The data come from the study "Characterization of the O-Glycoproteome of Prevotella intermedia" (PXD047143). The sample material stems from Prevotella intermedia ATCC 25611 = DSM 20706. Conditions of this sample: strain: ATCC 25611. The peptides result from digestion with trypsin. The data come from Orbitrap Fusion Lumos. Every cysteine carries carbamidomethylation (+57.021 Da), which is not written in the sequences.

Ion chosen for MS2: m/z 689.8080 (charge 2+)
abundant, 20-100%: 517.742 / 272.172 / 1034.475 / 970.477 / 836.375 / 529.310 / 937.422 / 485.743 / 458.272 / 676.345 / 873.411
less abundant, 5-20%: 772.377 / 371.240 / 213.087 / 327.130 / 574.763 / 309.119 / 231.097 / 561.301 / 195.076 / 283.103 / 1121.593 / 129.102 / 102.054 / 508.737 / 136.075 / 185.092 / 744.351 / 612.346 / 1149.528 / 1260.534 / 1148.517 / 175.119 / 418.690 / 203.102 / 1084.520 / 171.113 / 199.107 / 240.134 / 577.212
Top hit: ETNPTCM[+15.9949]ASVPR, very high, 99%
Modified residues: oxidation on M7; Molecular formula: C54H91N17O21S2; Calculated monoisotopic mass: 1377.6017 Da; Error: -0.2 ppm; Cleavages seen: 10 of 11; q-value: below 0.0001; Neutral mass: 1377.601 Da; Stretches of unproven order: E1-T2
Identified fragments: a1 at 102.054, internal PT-CO at 171.113, y1 at 175.119, internal PT at 199.107, a2 at 203.102, b2-H2O at 213.087, b2 at 231.097, y2 at 272.172, b3-H2O at 327.130, y3 at 371.240, y7^2 at 418.690, y4 at 458.272, y9-CH4SO^2 at 485.743, y9-H2O^2 at 508.737, y9^2 at 517.742, y5 at 529.310, y10^2 at 574.763, internal PTCM[+15.9949]A at 577.212, y6-CH4SO at 612.346, y6 at 676.345, y7-CH4SO at 772.377, y7 at 836.375, y8 at 937.422, y9-CH4SO at 970.477, y9 at 1034.475, y10-CH4SO at 1084.520, y10 at 1148.517, y10 M+1 at 1149.528